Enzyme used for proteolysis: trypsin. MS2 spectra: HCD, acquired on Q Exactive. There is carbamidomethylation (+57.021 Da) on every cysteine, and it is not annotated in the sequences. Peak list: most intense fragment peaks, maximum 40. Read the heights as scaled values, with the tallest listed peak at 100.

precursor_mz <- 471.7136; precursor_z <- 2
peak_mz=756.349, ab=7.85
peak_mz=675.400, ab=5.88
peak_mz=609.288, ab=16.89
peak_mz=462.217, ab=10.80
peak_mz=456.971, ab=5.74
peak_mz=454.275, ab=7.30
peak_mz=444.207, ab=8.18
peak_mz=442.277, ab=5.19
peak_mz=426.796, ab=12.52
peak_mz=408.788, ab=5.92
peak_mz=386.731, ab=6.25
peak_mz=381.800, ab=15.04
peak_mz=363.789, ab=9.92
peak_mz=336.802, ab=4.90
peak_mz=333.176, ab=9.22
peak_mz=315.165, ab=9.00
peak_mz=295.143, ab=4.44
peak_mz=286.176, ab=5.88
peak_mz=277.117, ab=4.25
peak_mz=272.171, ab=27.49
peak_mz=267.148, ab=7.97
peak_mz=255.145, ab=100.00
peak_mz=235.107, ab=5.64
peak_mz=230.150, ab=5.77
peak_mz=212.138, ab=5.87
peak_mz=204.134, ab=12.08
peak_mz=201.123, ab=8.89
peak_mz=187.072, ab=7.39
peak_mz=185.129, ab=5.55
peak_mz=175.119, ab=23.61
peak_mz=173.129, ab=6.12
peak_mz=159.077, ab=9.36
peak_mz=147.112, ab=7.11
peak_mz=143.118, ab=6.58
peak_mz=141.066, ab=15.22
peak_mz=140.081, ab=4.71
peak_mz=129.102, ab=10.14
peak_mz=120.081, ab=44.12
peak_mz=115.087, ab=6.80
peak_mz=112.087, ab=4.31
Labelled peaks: 147.112 (y1); 204.134 (y2); 333.176 (y3); 462.217 (y4); 609.288 (y5); 756.349 (y6); 187.072 (b2); 129.102 (y1-H2O); 315.165 (y3-H2O); 444.207 (y4-H2O); 159.077 (a2); 120.081 (F immonium)
Possible identities:
1. ADFFEEGK (confidence 0.99)
Modifications: none
Molecular formula: C43H59N9O15
Calculated mass: 941.4131 Da
Precursor mass error: -0.4 ppm
Matched intensity: 32%
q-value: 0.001
Measured neutral mass: 941.413 Da
Cleavage: one end was not made by the enzyme
Order taken from the database: A1-D2